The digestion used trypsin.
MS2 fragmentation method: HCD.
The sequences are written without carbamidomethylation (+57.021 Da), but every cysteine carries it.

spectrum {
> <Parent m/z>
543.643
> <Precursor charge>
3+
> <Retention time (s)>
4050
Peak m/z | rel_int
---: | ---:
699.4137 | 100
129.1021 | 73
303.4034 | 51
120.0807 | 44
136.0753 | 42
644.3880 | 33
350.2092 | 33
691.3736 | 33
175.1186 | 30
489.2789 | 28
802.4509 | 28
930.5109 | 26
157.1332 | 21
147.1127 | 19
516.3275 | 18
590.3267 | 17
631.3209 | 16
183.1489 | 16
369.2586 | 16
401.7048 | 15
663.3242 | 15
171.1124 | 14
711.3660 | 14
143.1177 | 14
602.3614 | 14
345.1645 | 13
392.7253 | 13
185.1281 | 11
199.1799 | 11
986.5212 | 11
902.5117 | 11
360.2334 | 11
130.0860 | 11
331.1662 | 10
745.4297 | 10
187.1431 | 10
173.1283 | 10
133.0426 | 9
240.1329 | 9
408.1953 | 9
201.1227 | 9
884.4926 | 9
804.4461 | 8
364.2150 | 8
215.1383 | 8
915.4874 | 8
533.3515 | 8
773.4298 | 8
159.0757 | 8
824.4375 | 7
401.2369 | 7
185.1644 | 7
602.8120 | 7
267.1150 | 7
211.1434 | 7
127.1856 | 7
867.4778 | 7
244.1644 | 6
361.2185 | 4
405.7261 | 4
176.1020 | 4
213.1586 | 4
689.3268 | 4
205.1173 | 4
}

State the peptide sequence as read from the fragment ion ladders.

The precursor's neutral mass is 1627.907 Da, given m/z 543.643 and charge 3+.

y ions: C-terminus first, starting mass water plus a proton (19.018):
y1 175.1186: +156.1008 = R
y3 360.2334: +185.1148 = a gap that could be G + K
y4 489.2789: +129.0455 = E
y5 602.3614: +113.0825 = L/I
y6 699.4137: +97.0523 = P
y8 884.4926: +185.0789 = a gap that could be A + N, or G + Q
MH+ exceeds the last y ion by 744.42, corresponding to residues left unassigned

The b series is read from the N-terminus and starts from a proton (1.007):
b(n) 369.2586: +368.2513 = residues left unassigned
b(n) 516.3275: +147.0689 = F
b(n) 644.3880: +128.0605 = Q
b(n) 745.4297: +101.0417 = T
b(n) 802.4509: +57.0212 = G
b(n) 930.5109: +128.0600 = Q

So far the sequence reads <368.2513>FQTGQPLE<185.1148>R, with masses in place of the unread parts. L stands for leucine or isoleucine, which have the same mass.

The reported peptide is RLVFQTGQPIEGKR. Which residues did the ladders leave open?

368.2513 Da is RLV, whose residues add up to 368.254.
185.1148 Da is GK, whose residues add up to 185.116.
The whole peptide comes to 1627.916 Da, against 1627.907 measured.

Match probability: 0.99
Peaks accounted for: {"699.4137": "y6", "120.0807": "imm(F)", "644.3880": "b5", "350.2092": "y6++", "175.1186": "y1", "489.2789": "y4", "802.4509": "b7", "930.5109": "b8", "516.3275": "b4", "183.1489": "internal PI-CO", "369.2586": "b3", "602.3614": "y5", "392.7253": "b7-H2O++", "902.5117": "a8", "360.2334": "y3", "745.4297": "b6", "884.4926": "y8", "364.2150": "b6-H2O++", "159.0757": "internal TG", "185.1644": "internal LV-CO", "211.1434": "internal PI", "405.7261": "y7-NH3++", "213.1586": "internal LV"}